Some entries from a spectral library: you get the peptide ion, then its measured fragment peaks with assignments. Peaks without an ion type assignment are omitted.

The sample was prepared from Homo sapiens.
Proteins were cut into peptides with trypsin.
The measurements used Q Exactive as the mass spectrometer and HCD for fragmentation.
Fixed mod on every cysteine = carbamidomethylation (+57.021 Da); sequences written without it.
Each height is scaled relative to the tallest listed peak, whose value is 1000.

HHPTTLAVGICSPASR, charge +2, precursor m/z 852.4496
159.077 12 [internal AS]
175.122 42 [y1]
247.133 151 [a2]
275.128 842 [b2]
430.246 13 [y4]
677.308 21 [y6]
715.378 21 [y14^2+]
758.385 11 [b7]
774.910 89 [y15-H2O^2+]
783.912 95 [y15^2+]
790.393 19 [y7]
830.394 12 [y8-NH3]
843.928 44 [p-NH3^2+]
847.415 61 [y8]
857.461 14 [b8]
946.494 45 [y9]
1017.528 53 [y10]
1130.584 20 [y11]
1231.661 33 [y12]
1314.693 20 [y13-H2O]
1332.696 44 [y13]
1412.710 31 [y14-NH3]
1429.746 1000 [y14]
Conf.: 0.99

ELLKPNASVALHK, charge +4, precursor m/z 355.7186
102.056 82 [a1]
110.073 315 [Imm-H]
129.104 1000 [y1-H2O]
130.087 54 [y1-NH3]
147.114 102 [y1]
215.141 118 [a2]
225.122 39 [b2-H2O]
234.651 71 [y4^2+]
266.166 120 [y2-H2O]
284.177 280 [y2]
312.852 45 [y9^3+]
327.705 31 [y6^2+]
363.226 55 [y7^2+]
411.242 51 [y8-H2O^2+]
459.763 46 [y9-H2O^2+]
460.260 59 [y9-NH3^2+]
468.298 388 [y4]
468.773 236 [y9^2+]
524.317 32 [y10-NH3^2+]
532.818 65 [y10^2+]
567.371 116 [y5]
654.401 112 [y6]
725.445 68 [y7]
839.478 74 [y8]
Conf.: 0.99

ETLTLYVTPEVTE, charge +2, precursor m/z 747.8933
130.050 74 [y1-H2O]
136.077 456 [Imm-Y]
148.062 391 [y1]
213.089 190 [b2-H2O]
231.102 302 [b2]
249.111 1000 [y2]
326.175 534 [b3-H2O]
328.157 235 [internal TPE]
330.166 83 [y3-H2O]
344.184 117 [b3]
348.182 71 [y3]
364.194 90 [internal YVT]
427.222 706 [b4-H2O]
445.236 131 [b4]
540.303 189 [b5-H2O]
556.275 145 [y5-H2O]
574.283 503 [y5]
675.331 386 [y6]
802.432 92 [b7-H2O]
Conf.: 0.99